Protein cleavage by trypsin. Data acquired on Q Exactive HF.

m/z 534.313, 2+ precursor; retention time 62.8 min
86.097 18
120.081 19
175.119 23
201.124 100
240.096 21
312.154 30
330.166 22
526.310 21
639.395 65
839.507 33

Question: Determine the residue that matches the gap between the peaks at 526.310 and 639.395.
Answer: Between the peaks lies a gap of 113.085, matching leucine or isoleucine (L/I), for which the residue mass is 113.084.

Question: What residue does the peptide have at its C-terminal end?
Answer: Arginine, i.e. R.

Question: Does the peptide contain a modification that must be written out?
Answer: The answer is no.

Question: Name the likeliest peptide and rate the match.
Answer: {"DITVLTLHR": "99%"}

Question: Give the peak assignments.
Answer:
- 201.124: a2
- 639.395: y5
- 839.507: y7
- 312.154: b3-H2O
- 175.119: y1
- 330.166: b3
- 526.310: y4
- 86.097: L/I immonium

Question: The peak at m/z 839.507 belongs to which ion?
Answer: m/z: 839.507 | Ion: y7 | Description: the last 7 residues (TVLTLHR), charge 1+

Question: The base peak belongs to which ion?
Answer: m/z 201.124, ion a2, the first 2 residues (DI), charge 1+, minus CO.

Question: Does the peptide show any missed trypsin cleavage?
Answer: None.

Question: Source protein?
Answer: RimK family alpha-L-glutamate ligase (NMQ05_08345, A0ACD4BB04, Microbacterium maritypicum), residues 334 to 342.